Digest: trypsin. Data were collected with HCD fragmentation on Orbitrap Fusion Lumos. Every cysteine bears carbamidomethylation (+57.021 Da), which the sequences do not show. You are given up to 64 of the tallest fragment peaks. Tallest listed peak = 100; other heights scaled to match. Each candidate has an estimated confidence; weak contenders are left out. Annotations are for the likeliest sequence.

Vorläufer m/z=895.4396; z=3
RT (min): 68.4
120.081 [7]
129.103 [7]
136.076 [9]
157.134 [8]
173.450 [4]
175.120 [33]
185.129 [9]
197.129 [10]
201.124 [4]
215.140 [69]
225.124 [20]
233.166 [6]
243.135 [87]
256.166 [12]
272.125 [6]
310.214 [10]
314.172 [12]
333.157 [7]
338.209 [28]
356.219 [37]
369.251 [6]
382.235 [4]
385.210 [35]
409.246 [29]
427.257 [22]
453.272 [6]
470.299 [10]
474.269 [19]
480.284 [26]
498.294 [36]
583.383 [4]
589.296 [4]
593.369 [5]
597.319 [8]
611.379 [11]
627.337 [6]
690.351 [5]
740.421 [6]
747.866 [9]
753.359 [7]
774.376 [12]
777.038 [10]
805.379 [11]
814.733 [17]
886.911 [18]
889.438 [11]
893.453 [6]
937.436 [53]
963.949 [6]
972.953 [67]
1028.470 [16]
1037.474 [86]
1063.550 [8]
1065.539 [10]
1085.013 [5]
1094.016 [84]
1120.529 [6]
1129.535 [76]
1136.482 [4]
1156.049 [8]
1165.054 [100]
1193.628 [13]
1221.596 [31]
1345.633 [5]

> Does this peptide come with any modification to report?
No, nothing to report.

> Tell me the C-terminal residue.
The residue is arginine (R).

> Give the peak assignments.
ion	m/z
immonium Y	136.076
internal IA-CO	157.134
y1	175.120
internal IA	185.129
a2	215.140
b2-H2O	225.124
b2	243.135
internal IAA	256.166
internal ALE	314.172
b3-H2O	338.209
b3	356.219
internal LIAA	369.251
internal AALE	385.210
b4-H2O	409.246
b4	427.257
a5	470.299
y4	474.269
b5-H2O	480.284
b5	498.294
a6	583.383
y5	589.296
b6-H2O	593.369
y10++	597.319
b6	611.379
y12++	690.351
b7	740.421
y13++	747.866
y7	774.376
y21+++	777.038
y14++	805.379
y22+++	814.733
y15++	886.911
prec-H2O+++	889.438
y8	937.436
y17-H2O++	963.949
y17++	972.953
y18-H2O++	1028.470
y18++	1037.474
y9	1065.539
y19-H2O++	1085.013
y19++	1094.016
y20-H2O++	1120.529
y20++	1129.535
y21-H2O++	1156.049
y21++	1165.054
y10	1193.628
y22++	1221.596

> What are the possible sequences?
ELIAALEATYDDADKKYGQDALDR, very strong, 99%